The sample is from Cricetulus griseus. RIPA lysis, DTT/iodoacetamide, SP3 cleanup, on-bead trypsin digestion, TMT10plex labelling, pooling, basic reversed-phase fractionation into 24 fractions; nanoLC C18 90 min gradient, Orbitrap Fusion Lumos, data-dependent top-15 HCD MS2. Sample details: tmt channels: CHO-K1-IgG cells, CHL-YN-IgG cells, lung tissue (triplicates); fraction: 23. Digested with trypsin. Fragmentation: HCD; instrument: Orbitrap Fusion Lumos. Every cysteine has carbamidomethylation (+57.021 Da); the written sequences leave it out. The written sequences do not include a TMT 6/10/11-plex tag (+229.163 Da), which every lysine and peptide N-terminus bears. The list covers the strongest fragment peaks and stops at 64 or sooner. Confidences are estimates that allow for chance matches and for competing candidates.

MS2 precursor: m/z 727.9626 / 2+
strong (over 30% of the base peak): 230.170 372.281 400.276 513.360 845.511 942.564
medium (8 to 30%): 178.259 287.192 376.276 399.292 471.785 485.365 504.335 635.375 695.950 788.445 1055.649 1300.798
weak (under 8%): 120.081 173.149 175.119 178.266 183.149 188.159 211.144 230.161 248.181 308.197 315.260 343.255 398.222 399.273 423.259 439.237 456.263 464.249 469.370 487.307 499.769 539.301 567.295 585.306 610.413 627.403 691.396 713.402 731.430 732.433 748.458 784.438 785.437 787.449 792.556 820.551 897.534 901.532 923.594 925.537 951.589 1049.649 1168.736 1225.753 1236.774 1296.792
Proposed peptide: GILPPLMQK
How sure: 99%
Mods: only the fixed ones
Formula: C62[13C]8H121N13[15N]2O15S
Theoretical neutral mass: 1453.9096 Da
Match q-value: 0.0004
Precursor neutral mass: 1453.911 Da
Peak assignments:
  942.564 y6
  400.276 b2
  513.360 b3
  230.170 cleaved tag
  372.281 a2
  845.511 y5
  287.192 b1
  376.276 y1
  471.785 y6++
  485.365 a3
  504.335 y2
  635.375 y3
  1055.649 y7
  748.458 y4
  820.551 b6
  423.259 y5++
  567.295 internal-PPLMQ
  610.413 b4
  308.197 internal-LPP
  211.144 internal-LP
  951.589 b7
  439.237 internal-PPLM
  183.149 internal-LP-CO
  792.556 a6
  925.537 y6-NH3
  923.594 a7
  487.307 y2-NH3
  1168.736 y8
  731.430 y4-NH3